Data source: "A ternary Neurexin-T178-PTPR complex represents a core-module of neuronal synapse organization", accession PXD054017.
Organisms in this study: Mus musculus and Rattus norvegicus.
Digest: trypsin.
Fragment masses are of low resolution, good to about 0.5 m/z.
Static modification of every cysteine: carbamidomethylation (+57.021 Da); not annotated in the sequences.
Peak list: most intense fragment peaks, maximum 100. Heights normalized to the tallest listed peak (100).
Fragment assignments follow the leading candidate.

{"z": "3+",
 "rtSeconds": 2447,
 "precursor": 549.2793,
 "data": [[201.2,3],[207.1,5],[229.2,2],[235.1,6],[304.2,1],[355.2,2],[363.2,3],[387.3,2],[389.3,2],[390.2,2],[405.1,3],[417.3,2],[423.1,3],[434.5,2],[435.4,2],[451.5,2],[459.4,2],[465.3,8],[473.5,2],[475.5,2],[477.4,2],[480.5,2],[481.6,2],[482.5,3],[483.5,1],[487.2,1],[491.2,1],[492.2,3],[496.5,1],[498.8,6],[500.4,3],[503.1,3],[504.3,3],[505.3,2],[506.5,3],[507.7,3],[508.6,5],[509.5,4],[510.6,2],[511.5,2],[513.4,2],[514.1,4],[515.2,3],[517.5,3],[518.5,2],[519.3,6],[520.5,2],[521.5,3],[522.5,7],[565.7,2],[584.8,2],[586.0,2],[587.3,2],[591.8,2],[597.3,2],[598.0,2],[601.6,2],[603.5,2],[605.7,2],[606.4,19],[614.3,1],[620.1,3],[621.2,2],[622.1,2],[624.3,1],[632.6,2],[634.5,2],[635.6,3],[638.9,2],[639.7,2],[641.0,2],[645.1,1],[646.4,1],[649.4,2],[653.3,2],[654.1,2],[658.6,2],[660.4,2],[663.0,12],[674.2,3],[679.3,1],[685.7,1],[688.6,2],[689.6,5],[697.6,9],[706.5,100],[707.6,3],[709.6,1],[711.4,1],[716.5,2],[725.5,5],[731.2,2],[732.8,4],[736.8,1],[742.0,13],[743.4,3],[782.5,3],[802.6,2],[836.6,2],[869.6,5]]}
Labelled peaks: no ion series assigned
Peptide: unidentified
Observed mass: 1644.816 Da